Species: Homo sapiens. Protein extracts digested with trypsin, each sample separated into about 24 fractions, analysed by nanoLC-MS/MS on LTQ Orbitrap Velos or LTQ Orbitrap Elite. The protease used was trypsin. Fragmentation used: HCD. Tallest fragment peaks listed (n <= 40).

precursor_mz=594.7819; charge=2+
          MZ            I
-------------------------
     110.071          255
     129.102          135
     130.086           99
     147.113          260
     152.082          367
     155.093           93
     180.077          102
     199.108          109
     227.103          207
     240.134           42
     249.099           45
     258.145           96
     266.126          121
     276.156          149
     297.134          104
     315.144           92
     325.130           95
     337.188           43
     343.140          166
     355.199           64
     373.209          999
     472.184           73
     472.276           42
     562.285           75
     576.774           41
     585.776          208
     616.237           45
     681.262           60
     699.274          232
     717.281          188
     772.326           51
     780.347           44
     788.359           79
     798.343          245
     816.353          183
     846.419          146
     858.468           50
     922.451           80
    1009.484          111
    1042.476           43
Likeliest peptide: (+42.01)-HYEGSTVPEK
P(correct): 99%
Other candidates: none
Molecular formula: C52H77N13O19
Monoisotopic mass: 1187.5459 Da
Error: +2.8 ppm
Backbone bonds with an ion: 8 of 9
Protein match: Haptoglobin (HP, P00738)
Taxon: Homo sapiens
Measured neutral mass: 1187.549 Da
Assigned peaks: y3 at 373.21, a1 at 152.08, y1 at 147.11, immonium H at 110.07, b7-H2O at 798.34, b6-H2O at 699.27, parent-H2O²⁺ at 585.78, internal PE at 227.10, b6 at 717.28, b7 at 816.35, b2 at 343.14, y2 at 276.16, y8 at 846.42, y1-H2O at 129.10, y9 at 1009.48, internal PE-CO at 199.11, b1 at 180.08, y1-NH3 at 130.09, y2-H2O at 258.15, b2-H2O at 325.13, a2 at 315.14, a7 at 788.36, b3 at 472.18, y3-H2O at 355.20, b5 at 616.24, y4 at 472.28